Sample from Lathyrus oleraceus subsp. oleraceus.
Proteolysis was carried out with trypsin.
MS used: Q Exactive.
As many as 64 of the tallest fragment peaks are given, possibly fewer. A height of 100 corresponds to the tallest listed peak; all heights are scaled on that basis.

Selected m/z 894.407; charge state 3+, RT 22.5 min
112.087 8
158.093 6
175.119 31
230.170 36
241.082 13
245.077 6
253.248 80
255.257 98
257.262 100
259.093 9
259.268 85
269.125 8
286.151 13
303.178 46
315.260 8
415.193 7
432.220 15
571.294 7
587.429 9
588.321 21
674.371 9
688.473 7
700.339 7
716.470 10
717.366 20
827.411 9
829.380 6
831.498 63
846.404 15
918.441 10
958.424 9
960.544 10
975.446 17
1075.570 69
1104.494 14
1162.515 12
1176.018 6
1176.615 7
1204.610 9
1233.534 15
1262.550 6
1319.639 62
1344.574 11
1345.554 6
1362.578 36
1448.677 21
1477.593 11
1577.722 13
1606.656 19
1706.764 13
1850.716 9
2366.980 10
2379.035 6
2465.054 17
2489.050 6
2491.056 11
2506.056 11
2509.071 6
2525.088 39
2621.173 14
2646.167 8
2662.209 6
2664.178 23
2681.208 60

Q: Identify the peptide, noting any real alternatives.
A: [+229.1629]-K[+229.1629]EDEDEDEEEEEEREQR
Reliability: 0.99
Alternatives: nothing close

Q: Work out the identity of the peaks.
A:
175.119,y1
303.178,y2
432.220,y3
588.321,y4
717.366,y5
846.404,y6
975.446,y7
1104.494,y8
1233.534,y9
1362.578,y10
1477.593,y11
1606.656,y12
1850.716,y14
587.429,b1
716.470,b2
831.498,b3
960.544,b4
1075.570,b5
1204.610,b6
1319.639,b7
1448.677,b8
1577.722,b9
1706.764,b10
2379.035,b15
158.093,y1-NH3
286.151,y2-NH3
415.193,y3-NH3
571.294,y4-NH3
700.339,y5-NH3
829.380,y6-NH3
958.424,y7-NH3
1344.574,y10-H2O
1345.554,y10-NH3
688.473,a2
1176.615,a6
2681.208,prec
241.082,internal EE-H2O
245.077,internal ED
259.093,internal EE
112.087,Imm-R-NH3
230.170,whole tag